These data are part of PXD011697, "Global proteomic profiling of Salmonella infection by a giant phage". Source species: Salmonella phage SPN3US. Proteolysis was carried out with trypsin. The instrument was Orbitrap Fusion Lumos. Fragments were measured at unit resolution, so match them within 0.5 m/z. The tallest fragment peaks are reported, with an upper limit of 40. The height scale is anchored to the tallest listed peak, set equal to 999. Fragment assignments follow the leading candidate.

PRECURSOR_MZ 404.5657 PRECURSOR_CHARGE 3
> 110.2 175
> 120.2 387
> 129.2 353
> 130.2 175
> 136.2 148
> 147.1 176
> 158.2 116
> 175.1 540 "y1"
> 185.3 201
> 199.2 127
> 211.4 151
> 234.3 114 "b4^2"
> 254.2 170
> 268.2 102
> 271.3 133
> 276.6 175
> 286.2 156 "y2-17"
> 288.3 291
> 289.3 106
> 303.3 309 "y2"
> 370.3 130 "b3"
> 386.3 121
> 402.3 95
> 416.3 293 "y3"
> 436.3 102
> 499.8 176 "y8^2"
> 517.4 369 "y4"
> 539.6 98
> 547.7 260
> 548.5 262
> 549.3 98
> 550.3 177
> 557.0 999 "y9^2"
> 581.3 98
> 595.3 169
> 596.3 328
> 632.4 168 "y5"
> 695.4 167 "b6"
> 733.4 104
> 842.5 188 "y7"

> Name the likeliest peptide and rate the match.
VNRPLDTLQR
P(correct): 99%